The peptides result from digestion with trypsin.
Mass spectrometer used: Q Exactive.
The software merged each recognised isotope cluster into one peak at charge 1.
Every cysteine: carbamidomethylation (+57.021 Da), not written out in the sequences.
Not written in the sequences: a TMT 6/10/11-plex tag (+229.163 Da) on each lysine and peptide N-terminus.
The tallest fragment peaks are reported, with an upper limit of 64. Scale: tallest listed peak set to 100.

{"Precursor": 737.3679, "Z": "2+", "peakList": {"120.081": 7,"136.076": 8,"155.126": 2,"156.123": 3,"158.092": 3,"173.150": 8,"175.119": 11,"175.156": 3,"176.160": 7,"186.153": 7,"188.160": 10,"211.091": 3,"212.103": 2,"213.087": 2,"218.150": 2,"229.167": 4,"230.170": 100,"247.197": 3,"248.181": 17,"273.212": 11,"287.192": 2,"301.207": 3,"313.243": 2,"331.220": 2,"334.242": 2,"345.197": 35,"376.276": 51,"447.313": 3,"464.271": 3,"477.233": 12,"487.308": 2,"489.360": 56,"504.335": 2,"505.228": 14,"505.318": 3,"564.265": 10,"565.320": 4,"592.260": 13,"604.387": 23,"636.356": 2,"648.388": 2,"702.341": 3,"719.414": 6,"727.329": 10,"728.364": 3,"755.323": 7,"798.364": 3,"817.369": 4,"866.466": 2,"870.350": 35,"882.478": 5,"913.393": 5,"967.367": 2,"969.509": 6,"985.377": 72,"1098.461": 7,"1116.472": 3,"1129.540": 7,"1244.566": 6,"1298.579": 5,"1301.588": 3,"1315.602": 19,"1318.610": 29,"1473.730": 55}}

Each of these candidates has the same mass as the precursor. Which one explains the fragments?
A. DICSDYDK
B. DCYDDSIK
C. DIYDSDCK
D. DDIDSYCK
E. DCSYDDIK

DCSYDDIK, labeled E. b and y ions matched to peaks: 4 for A, 8 for B, 4 for C, 4 for D and 14 for E.

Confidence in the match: firm
Fragment annotation: intact tag (230.170); b6+ (985.377); y2+ (489.360); precursor+ (1473.730); y1+ (376.276); b5+ (870.350); b1+ (345.197); y3+ (604.387); b2+ (505.228); b3+ (592.260); a2+ (477.233); a4+ (727.329); a3+ (564.265); Y immonium (136.076); b7+ (1098.461); b4+ (755.323); y7+ (1129.540); y4+ (719.414); y6+ (969.509); y5+ (882.478); precursor-H2O++ (728.364); b6-H2O+ (967.367)